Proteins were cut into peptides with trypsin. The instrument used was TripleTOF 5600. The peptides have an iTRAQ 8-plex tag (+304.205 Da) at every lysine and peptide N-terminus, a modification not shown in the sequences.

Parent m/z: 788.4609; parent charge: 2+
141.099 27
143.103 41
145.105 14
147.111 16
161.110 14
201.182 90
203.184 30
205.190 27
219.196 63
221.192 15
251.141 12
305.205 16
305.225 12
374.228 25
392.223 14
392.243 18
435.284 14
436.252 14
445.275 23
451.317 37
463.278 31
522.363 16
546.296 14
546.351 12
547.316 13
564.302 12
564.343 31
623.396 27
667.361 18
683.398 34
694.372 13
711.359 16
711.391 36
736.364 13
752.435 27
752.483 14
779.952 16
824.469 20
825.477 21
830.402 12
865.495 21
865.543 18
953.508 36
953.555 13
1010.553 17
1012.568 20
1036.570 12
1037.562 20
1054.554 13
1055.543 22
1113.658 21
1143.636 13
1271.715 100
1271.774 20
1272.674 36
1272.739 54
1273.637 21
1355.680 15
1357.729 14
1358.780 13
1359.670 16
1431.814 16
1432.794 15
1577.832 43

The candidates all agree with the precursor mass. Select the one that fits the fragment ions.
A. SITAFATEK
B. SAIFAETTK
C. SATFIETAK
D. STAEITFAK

Candidate C. Matched b and y ions by option: 4 for A, 4 for B, 14 for C and 6 for D.

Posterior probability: 0.99
Marked peaks: 451.317: y1, 953.508: b6, 711.391: b4, 683.398: a4, 463.278: b2, 564.343: b3, 752.435: y4, 623.396: y3, 445.275: b2-H2O, 1113.658: y7, 824.469: b5, 1012.568: y6, 392.243: b1, 865.543: y5, 305.205: intact tag, 522.363: y2, 779.952: p-NH3^2, 435.284: a2, 546.296: b3-H2O, 1054.554: b7, 1036.570: b7-H2O